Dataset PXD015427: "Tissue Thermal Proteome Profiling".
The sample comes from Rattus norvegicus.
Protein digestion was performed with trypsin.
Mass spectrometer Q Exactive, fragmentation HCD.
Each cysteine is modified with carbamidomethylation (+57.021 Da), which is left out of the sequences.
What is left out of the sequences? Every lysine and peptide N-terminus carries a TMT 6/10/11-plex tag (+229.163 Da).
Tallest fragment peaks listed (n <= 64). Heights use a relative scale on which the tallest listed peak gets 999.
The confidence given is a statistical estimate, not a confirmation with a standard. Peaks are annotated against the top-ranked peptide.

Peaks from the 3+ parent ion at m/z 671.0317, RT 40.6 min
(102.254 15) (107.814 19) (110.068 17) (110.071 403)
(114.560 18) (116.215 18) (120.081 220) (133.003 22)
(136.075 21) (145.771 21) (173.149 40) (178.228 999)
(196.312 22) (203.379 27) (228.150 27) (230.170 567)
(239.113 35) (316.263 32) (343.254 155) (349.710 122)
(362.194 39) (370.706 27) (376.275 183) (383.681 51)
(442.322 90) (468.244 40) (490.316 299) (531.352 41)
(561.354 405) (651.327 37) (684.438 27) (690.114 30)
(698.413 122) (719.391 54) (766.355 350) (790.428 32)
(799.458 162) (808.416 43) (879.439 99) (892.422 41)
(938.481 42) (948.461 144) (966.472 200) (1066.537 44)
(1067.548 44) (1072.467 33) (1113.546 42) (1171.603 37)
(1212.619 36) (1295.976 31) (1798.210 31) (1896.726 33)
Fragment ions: 376.28 y1 +K; 490.32 y2 +N; 561.35 y3 +A; 698.41 y4 +H; 349.71 y4++; 799.46 y5 +T; 651.33 b4; 766.36 b5 +D; 879.44 b6 +L; 966.47 b7 +S; 1113.55 b8 +F; 948.46 b7-H2O; 938.48 a7; 239.11 int TH; 110.07 immonium H; 120.08 immonium F; 136.08 immonium Y; 230.17 whole tag
Proposed peptides:
- GSYNDLSFVTHANK (prob. 0.90)
Molecular formula: C84[13C]8H141N21[15N]2O27
Monoisotopic mass: 2010.0576 Da
Precursor mass error: +7.8 ppm
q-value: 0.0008
Precursor neutral mass: 2010.073 Da
Order not shown by the fragments: G1-N4